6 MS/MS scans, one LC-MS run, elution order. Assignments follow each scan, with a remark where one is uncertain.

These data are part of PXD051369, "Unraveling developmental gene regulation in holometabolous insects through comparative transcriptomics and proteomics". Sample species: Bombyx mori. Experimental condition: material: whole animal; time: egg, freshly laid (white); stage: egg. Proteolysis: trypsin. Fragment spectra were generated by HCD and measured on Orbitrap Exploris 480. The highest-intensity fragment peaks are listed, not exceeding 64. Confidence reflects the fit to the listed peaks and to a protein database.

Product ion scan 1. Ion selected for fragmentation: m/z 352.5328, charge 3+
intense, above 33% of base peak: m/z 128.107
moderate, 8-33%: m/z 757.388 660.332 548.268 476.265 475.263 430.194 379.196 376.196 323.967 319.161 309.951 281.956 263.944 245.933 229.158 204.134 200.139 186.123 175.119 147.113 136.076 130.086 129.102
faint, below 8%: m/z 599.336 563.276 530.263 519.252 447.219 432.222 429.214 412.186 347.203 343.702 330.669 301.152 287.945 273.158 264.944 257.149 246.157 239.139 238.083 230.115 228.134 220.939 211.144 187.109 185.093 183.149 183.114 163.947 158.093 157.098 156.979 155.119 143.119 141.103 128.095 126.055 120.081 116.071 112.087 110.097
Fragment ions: Imm-R-NH3 at 112.087, b3-H2O++ at 141.103, a2 at 143.119, y1-NH3 at 158.093, y1 at 175.119, y4-NH3++ at 230.115, y6++ at 330.669, y3 at 347.203, y7++ at 379.196, y5 at 563.276, y6 at 660.332, y7 at 757.388
Candidate: LGKPPSEATR (confidence 0.80)
Observed mass: 1054.577 Da

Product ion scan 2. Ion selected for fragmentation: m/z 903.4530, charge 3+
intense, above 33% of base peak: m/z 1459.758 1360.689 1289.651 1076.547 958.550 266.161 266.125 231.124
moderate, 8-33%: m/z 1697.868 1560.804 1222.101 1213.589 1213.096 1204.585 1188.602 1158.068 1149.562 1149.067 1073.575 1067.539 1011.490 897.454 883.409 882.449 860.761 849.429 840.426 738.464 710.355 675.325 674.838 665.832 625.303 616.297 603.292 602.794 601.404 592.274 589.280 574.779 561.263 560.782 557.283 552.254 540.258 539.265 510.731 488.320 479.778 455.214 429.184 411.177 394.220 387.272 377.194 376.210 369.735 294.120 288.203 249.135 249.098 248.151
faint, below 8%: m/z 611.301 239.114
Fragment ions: int HT at 239.114, b2-H2O at 248.151, b2-NH3 at 249.135, int HQ at 266.125, b2 at 266.161, y2 at 288.203, y6++ at 369.735, b3-H2O at 376.210, b3-NH3 at 377.194, y3 at 387.272, b3 at 394.220, int PVEE at 455.214, y8++ at 479.778, y4 at 488.320, b4-NH3 at 540.258, b4 at 557.283, b9++ at 574.779, int PVEEH at 592.274, y5 at 601.404, b10-H2O++ at 616.297, b10++ at 625.303, b11-H2O++ at 665.832, b11++ at 674.838, b12++ at 710.355, y6 at 738.464, y15-H2O++ at 840.426, y15++ at 849.429, y22+++ at 860.761, b7 at 882.449, precursor-H2O+++ at 897.454, y8 at 958.550, b8 at 1011.490, y19-H2O++ at 1067.539, y9 at 1073.575, y19++ at 1076.547, y20-H2O++ at 1149.067, y20-NH3++ at 1149.562, y20++ at 1158.068, y10 at 1188.602, y21-H2O++ at 1213.096, y21-NH3++ at 1213.589, y21++ at 1222.101, y11 at 1289.651, y12 at 1360.689, y13 at 1459.758, y14 at 1560.804, y15 at 1697.868
Candidate: KHQYPVEEHTVATDDGYHLTVLR (confidence 0.98)
Monoisotopic mass: 2707.3354 Da
Precursor error: +0.6 ppm
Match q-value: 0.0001
Observed mass: 2707.337 Da
Stretches of unproven order: P5-E7, G16-Y17, L22-R23

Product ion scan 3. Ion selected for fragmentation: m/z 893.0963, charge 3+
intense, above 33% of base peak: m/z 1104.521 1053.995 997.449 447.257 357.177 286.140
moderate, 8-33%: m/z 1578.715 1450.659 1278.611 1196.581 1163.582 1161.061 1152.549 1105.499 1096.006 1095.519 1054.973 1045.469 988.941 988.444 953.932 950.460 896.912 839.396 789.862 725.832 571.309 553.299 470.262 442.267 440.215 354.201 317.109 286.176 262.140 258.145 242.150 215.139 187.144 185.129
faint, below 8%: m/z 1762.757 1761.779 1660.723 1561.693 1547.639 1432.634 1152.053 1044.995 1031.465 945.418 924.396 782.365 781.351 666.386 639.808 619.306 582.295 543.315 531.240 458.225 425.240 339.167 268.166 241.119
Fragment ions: int LA at 185.129, int LT-CO at 187.144, int LT at 215.139, int GLA at 242.150, a3 at 258.145, y2 at 262.140, int ALT-H2O at 268.166, b3 at 286.140, int ALT at 286.176, int SND at 317.109, b4-H2O at 339.167, b4 at 357.177, a5 at 442.267, y4 at 447.257, b5 at 470.262, a6 at 543.315, b6-H2O at 553.299, b6 at 571.309, y11++ at 582.295, y6 at 619.306, y12++ at 639.808, b7-H2O at 666.386, y14++ at 725.832, y15-NH3++ at 781.351, y7 at 782.365, y15++ at 789.862, y16++ at 839.396, y17++ at 896.912, y18-NH3++ at 945.418, y9 at 950.460, y18++ at 953.932, y19-H2O++ at 988.444, y19-NH3++ at 988.941, y19++ at 997.449, y20-NH3++ at 1045.469, y20++ at 1053.995, y21-NH3++ at 1096.006, y21++ at 1104.521, y22-H2O++ at 1152.053, y22-NH3++ at 1152.549, y22++ at 1161.061, y11 at 1163.582, y23++ at 1196.581, y12 at 1278.611, y14 at 1450.659, y15-NH3 at 1561.693, y15 at 1578.715
Candidate: DGLALTLSNDVQGDDGRPAYGDGKDK (confidence 0.99)
Monoisotopic mass: 2676.2627 Da
Precursor error: +1.6 ppm
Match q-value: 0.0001
Observed mass: 2676.267 Da
Stretches of unproven order: D1-L3, G13-D14, G16-R17, P18-A19, G21-D22, G23-K24, D25-K26

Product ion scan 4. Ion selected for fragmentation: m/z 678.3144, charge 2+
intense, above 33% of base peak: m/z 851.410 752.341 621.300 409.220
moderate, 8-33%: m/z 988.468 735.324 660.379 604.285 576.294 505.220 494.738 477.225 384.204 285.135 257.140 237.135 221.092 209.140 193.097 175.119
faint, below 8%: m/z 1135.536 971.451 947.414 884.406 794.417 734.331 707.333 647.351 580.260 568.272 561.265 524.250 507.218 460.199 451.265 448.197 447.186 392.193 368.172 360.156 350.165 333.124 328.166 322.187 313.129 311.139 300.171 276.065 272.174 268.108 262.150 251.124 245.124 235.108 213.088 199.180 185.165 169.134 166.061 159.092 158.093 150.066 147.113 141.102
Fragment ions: y1-NH3 at 158.093, y1 at 175.119, a2 at 193.097, int HV-CO at 209.140, int PD at 213.088, b2 at 221.092, int FS at 235.108, int HV at 237.135, y2-NH3 at 245.124, int FH-CO at 257.140, y2 at 262.150, int FH at 285.135, int YF at 311.139, int PDF at 360.156, b6++ at 368.172, int FHV at 384.204, y3-NH3 at 392.193, y3 at 409.220, int PDFS at 447.186, int YFH at 448.197, a4 at 477.225, y8++ at 494.738, b4 at 505.220, y4-NH3 at 507.218, y4 at 524.250, y9++ at 568.272, a5 at 576.294, b5 at 604.285, y5 at 621.300, a6 at 707.333, y6-H2O at 734.331, b6 at 735.324, y6 at 752.341, y7 at 851.410, b8 at 947.414, y8 at 988.468, y9 at 1135.536
Candidate: GYFHVMPDFSR (confidence 0.99)
Monoisotopic mass: 1354.6128 Da
Precursor error: +1.0 ppm
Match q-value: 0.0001
Observed mass: 1354.614 Da
Stretches of unproven order: G1-Y2

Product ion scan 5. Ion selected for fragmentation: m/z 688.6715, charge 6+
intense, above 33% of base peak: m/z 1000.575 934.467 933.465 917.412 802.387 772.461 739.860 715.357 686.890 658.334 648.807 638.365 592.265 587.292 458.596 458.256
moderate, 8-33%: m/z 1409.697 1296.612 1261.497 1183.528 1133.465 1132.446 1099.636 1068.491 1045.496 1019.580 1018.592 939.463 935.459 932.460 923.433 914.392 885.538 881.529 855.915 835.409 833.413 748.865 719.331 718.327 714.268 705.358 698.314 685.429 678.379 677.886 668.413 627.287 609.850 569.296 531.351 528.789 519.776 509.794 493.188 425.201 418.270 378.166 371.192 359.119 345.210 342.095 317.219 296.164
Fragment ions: b3-H2O at 296.164, y3 at 317.219, int LEQ at 371.192, y4 at 418.270, b4-H2O at 425.201, y13+++ at 458.256, y9++ at 509.794, y5 at 531.351, y11++ at 609.850, y12++ at 638.365, y6 at 668.413, y13-H2O++ at 677.886, y13-NH3++ at 678.379, y13++ at 686.890, y24+++ at 835.409, b15++ at 855.915, y8 at 881.529, b8-NH3 at 932.460, y18++ at 939.463, y9-H2O at 1000.575, y9 at 1018.592, b9-H2O at 1045.496
Candidate: EALEQIHQNFGNLESMSLHASTSDDPGSIHNVHLTVAK (confidence 0.90)
Monoisotopic mass: 4125.9814 Da
Precursor error: +0.9 ppm
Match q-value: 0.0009
Observed mass: 4125.985 Da
Stretches of unproven order: E1-E14, M16-A20, S21-D25, S28-I29, N31-V32, V36-K38
Looks chimeric with: AEVYSHVHMELISVDQDSGAEWPR (4+, m/z 689.57): y4 at 587.292, y5 at 658.334, y6 at 715.357, y7 at 802.387, y8 at 917.412, b8 at 923.433, b10 at 1183.528, b11 at 1296.612, b12 at 1409.697

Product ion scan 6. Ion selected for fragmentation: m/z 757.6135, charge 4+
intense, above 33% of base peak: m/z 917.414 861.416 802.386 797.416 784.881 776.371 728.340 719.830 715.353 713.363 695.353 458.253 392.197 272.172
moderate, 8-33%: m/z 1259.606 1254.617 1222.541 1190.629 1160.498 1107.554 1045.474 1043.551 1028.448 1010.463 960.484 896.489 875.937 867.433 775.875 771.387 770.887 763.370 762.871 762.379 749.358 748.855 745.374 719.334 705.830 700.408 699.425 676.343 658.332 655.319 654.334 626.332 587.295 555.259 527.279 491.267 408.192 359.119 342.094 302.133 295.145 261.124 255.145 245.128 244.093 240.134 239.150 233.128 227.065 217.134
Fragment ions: b2-H2O at 239.150, b2-NH3 at 240.134, int DQ at 244.093, y2-NH3 at 255.145, y2 at 272.172, int SVD at 302.133, int DQD at 359.119, y3 at 458.253, y4 at 587.295, y5 at 658.332, y6 at 715.353, b12-H2O++ at 719.334, b12-NH3++ at 719.830, b12++ at 728.340, b13-H2O++ at 775.875, b13-NH3++ at 776.371, b13++ at 784.881, y7 at 802.386, b15-H2O++ at 875.937, y8 at 917.414, y9-NH3 at 1028.448, y9 at 1045.474, y10 at 1160.498
Candidate: QKAEVYSHVHM[+15.9949]ELISVDQDSGAEWPR (confidence 0.90)
Monoisotopic mass: 3026.4192 Da
Precursor error: +1.9 ppm
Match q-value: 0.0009
Observed mass: 3026.425 Da
Stretches of unproven order: Q1-E12, I14-V16, P25-R26